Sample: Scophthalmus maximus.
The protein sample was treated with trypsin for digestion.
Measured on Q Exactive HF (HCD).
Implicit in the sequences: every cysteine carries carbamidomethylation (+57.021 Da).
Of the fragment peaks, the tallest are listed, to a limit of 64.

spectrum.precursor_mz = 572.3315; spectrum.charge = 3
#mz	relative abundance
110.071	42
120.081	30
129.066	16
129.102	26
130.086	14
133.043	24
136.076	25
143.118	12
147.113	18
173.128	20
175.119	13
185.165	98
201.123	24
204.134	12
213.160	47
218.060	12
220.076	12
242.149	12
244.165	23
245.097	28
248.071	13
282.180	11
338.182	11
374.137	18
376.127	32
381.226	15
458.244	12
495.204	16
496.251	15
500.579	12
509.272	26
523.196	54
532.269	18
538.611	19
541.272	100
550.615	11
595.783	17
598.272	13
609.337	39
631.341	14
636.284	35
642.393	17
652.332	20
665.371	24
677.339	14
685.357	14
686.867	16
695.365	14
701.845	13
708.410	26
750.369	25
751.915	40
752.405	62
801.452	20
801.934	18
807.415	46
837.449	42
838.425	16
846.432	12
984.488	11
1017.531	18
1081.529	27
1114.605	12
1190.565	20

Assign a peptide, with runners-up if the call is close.
- IVIQFHALQPHQVGK | 99%

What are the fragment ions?
147.113 -> y1, 204.134 -> y2, 665.371 -> y6, 1114.605 -> y10, 631.341 -> y11++, 695.365 -> y12++, 751.915 -> y13++, 801.452 -> y14++, 213.160 -> b2, 129.102 -> y1-H2O, 130.086 -> y1-NH3, 686.867 -> y12-NH3++, 185.165 -> a2, 110.071 -> imm(H), 120.081 -> imm(F)

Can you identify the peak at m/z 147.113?
The peak at m/z 147.113 is assigned to y1, which represents the last residue (K), charge 1+.

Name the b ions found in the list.
b2.

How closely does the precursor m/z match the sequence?
The expected m/z is 572.3299, making the error +2.8 ppm.